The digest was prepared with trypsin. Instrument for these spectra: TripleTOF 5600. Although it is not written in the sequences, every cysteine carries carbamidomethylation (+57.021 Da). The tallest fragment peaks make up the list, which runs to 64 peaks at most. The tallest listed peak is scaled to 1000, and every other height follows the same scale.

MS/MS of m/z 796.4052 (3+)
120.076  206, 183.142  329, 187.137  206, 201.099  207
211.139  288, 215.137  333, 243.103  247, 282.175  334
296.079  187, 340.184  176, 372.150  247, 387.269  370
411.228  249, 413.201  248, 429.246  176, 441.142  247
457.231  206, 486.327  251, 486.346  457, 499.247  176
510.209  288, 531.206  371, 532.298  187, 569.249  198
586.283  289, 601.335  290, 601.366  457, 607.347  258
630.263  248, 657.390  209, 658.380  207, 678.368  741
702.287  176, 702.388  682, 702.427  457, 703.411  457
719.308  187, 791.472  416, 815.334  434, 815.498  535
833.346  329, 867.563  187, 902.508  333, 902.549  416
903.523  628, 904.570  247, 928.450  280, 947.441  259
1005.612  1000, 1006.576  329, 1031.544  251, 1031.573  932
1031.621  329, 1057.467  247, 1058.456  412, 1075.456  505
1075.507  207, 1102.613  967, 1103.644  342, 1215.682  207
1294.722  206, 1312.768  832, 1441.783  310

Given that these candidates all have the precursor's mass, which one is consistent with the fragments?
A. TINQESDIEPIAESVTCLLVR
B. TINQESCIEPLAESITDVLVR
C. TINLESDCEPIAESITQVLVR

TINQESCIEPLAESITDVLVR, candidate B. Matched ions (b and y): 3 for A, 14 for B and 3 for C.

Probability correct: 0.99
Assignments: 1102.613 -> y10; 1031.573 -> y9; 1312.768 -> y12; 815.498 -> y7; 1075.456 -> b9; 486.346 -> y4; 601.366 -> y5; 702.427 -> y6; 815.334 -> b7-H2O; 1058.456 -> b9-NH3; 387.269 -> y3; 215.137 -> b2; 833.346 -> b7; 1441.783 -> y13; 586.283 -> b5; 372.150 -> internal NQE; 1057.467 -> b9-H2O; 1215.682 -> y11; 1294.722 -> y12-H2O; 569.249 -> b5-NH3; 340.184 -> internal IEP